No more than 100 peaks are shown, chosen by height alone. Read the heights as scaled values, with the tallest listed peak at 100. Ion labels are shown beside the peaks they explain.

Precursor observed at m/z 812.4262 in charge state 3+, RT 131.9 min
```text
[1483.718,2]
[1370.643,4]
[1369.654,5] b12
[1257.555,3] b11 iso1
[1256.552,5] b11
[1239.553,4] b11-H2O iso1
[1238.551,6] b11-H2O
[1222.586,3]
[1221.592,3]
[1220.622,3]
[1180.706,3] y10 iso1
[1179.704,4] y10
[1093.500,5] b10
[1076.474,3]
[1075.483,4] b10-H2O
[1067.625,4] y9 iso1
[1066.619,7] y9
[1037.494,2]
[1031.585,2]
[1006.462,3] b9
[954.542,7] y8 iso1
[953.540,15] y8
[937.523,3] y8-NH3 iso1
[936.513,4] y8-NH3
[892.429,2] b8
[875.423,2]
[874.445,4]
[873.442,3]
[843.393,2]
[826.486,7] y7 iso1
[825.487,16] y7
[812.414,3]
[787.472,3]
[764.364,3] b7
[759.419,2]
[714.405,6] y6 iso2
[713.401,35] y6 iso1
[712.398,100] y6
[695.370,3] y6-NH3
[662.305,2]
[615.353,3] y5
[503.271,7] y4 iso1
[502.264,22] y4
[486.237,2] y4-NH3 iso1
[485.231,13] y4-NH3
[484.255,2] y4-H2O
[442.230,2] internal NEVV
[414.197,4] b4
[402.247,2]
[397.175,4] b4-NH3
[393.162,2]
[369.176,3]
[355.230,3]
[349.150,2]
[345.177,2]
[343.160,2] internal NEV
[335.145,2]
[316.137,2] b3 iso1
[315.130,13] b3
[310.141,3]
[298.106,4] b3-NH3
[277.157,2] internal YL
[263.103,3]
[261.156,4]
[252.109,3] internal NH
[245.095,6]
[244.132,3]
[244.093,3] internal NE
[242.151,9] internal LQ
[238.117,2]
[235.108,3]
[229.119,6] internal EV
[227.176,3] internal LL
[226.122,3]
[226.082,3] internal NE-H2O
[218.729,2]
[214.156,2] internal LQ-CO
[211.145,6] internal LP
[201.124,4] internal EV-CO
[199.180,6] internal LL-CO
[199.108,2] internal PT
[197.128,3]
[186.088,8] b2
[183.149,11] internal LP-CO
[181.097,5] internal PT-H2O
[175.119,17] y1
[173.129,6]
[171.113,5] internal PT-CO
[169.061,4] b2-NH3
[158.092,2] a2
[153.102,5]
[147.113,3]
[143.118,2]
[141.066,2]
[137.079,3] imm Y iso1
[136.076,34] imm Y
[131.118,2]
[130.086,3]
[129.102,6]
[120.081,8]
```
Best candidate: ANEVVNHQNSYLLQLPLPTER
Certainty: near certain, 99%
Mods: none
Chemical formula: C107H171N31O34
Monoisotopic mass: 2434.2605 Da
Error: -1.5 ppm
Bond coverage: 15 of 20
Protein: tRNA-modifying protein YgfZ (PMI2017, B4F0N5)
Protein positions: 140-160
Species: Proteus mirabilis
Precursor neutral mass: 2434.257 Da

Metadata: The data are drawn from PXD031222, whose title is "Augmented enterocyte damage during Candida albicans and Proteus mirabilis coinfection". Species in the dataset: Candida albicans and Proteus mirabilis HI4320. Sample details: strain: HI4320; medium: KBM cell culture medium; treatment: none (unconditioned medium); time: 5 h. Cleaved with trypsin. Tandem mass spectra were obtained on Q Exactive HF.